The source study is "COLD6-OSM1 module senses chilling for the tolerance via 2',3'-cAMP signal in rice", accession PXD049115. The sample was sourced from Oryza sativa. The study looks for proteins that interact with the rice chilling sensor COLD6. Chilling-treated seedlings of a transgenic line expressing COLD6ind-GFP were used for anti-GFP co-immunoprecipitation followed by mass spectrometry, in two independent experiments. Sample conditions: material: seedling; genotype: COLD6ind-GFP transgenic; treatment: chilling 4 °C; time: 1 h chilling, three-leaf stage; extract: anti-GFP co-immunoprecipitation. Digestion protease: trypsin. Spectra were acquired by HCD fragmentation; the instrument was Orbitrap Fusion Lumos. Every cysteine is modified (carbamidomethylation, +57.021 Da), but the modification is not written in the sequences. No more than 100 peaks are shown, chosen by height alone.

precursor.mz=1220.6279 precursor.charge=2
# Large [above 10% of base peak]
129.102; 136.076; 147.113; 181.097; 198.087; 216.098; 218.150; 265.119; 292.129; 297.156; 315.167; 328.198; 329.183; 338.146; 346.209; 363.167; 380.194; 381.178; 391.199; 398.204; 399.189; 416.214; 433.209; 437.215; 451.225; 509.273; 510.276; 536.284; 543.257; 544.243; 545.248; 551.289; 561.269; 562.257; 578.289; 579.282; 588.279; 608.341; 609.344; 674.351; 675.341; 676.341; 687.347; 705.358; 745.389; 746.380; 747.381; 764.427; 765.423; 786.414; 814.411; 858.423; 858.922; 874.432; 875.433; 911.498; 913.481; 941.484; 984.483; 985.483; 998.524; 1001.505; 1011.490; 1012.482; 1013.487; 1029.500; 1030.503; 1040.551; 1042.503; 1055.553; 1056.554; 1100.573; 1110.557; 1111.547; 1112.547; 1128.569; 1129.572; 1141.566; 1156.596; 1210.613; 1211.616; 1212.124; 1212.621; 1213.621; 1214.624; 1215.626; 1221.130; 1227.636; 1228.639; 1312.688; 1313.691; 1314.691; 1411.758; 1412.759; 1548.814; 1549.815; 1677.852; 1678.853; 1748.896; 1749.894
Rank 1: QSVTYIAEHVVGTGSFGVVYQAK (prob. 99%)
Modified residues: none
Molecular formula: C111H170N28O34
Precursor mass error: -0.9 ppm
Share of listed intensity explained: 80%
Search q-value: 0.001
Taxon: Oryza sativa
Precursor neutral mass: 2439.241 Da
Fragment annotation:
  147.113 y1
  218.150 y2
  346.209 y3
  509.273 y4
  608.341 y5
  764.427 y7
  911.498 y8
  998.524 y9
  1055.553 y10
  1156.596 y11
  1213.621 y12
  1312.688 y13
  1411.758 y14
  1548.814 y15
  1677.852 y16
  1748.896 y17
  216.098 b2
  315.167 b3
  416.214 b4
  579.282 b5
  1029.500 b9
  1128.569 b10
  1227.636 b11
  129.102 y1-18
  328.198 y3-18
  329.183 y3-17
  198.087 b2-18
  297.156 b3-18
  398.204 b4-18
  399.189 b4-17
  561.269 b5-18
  674.351 b6-18
  675.341 b6-17
  745.389 b7-18
  874.432 b8-18
  1011.490 b9-18
  1012.482 b9-17
  1110.557 b10-18
  1111.547 b10-17
  1210.613 b11-17
  858.423 b17-18^2+
  1001.505 a9
  1100.573 a10
  265.119 internal TY
  292.129 internal YQ
  338.146 internal AEH
  363.167 internal YQA
  391.199 internal VYQ
  437.215 internal AEHV
  136.076 Imm-Y
  510.276 y4 13C
  609.344 y5 13C
  676.341 b6-17 13C
  765.423 y7 13C
  858.922 b17-18^2+ 13C
  875.433 b8-18 13C
  1013.487 b9-17 13C
  1030.503 b9 13C
  1056.554 y10 13C
  1112.547 b10-17 13C
  1129.572 b10 13C
  1211.616 b11-17 13C
  1212.621 b11-17 13C2
  1214.624 y12 13C
  1215.626 y12 13C2
  1228.639 b11 13C
  1313.691 y13 13C
  1314.691 y13 13C2
  1412.759 y14 13C
  1549.815 y15 13C
  1678.853 y16 13C
  1749.894 y17 13C